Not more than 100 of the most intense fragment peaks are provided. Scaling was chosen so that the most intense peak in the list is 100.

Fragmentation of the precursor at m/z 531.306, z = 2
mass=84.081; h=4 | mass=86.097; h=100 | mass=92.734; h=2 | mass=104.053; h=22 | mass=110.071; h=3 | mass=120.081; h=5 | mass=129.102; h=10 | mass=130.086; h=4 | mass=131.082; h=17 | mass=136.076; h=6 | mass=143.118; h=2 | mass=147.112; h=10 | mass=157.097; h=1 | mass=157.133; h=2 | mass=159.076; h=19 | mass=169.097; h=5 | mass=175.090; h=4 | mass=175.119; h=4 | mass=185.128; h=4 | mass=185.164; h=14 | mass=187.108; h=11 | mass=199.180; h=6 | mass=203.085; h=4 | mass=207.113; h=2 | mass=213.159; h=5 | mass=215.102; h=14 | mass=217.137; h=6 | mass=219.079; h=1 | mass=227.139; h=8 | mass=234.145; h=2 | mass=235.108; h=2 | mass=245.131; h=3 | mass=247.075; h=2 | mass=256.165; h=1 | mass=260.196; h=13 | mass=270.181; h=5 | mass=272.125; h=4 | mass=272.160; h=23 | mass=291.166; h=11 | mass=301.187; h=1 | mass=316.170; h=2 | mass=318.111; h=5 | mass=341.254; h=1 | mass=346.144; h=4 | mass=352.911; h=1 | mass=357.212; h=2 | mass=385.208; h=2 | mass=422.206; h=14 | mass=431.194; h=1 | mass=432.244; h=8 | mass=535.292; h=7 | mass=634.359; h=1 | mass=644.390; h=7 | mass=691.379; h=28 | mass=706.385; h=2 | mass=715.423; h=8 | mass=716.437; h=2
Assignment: SALVGVIMGSK 0.99
Modifications: none | Chemical formula: C46H84N12O14S | Theoretical neutral mass: 1060.5951 Da | Explained intensity: 69% | Residues whose order the peaks leave open: S1-A2
Marked peaks:
84.081  immonium K-17
86.097  immonium L/I
104.053  immonium M
129.102  y1-18
130.086  y1-17
131.082  a2
147.112  y1
157.097  internal VG
157.133  internal AL-28
159.076  b2
185.128  internal AL
185.164  internal LV-28
213.159  internal LV
217.137  internal IM-28
234.145  y2
245.131  internal IM
256.165  internal VGV
270.181  internal LVG
272.160  b3
291.166  y3
422.206  y4
535.292  y5
634.359  y6
691.379  y7

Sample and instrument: The protease used was trypsin. Acquisition instrument: Q Exactive.